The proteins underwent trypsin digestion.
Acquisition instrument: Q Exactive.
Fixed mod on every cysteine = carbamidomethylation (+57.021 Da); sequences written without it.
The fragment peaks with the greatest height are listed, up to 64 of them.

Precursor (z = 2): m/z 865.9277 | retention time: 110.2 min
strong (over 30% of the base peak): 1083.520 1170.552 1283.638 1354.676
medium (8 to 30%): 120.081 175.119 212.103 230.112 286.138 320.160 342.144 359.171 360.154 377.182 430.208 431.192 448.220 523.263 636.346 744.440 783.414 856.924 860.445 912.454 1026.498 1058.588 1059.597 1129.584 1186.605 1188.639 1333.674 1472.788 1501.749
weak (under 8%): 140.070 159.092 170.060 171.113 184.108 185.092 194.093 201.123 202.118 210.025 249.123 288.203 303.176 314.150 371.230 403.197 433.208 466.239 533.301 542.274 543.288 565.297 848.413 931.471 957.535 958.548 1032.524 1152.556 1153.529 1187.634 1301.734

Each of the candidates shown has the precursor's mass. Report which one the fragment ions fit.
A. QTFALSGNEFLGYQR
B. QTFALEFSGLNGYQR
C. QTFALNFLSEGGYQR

Option A. Matched ions (b and y): 16 for A, 11 for B and 11 for C.

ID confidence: 0.99
Peak annotations: 175.12 -> y1; 303.18 -> y2; 466.24 -> y3; 523.26 -> y4; 636.35 -> y5; 783.41 -> y6; 912.45 -> y7; 1026.50 -> y8; 1083.52 -> y9; 1170.55 -> y10; 1283.64 -> y11; 1354.68 -> y12; 1501.75 -> y13; 230.11 -> b2; 377.18 -> b3; 448.22 -> b4; 1153.53 -> y10-NH3; 212.10 -> b2-H2O; 359.17 -> b3-H2O; 360.15 -> b3-NH3; 430.21 -> b4-H2O; 431.19 -> b4-NH3; 543.29 -> b5-H2O; 202.12 -> a2; 856.92 -> p-H2O²⁺; 201.12 -> int LS; 249.12 -> int TF; 320.16 -> int TFA; 120.08 -> immonium F
Looks chimeric with: GLDIFGPTAGAAQLEGSK, charge 2, m/z 866.45; its peaks: 171.11 -> b2; 286.14 -> b3; 860.45 -> y9; 1032.52 -> y11; 1129.58 -> y12; 1186.61 -> y13; 1333.67 -> y14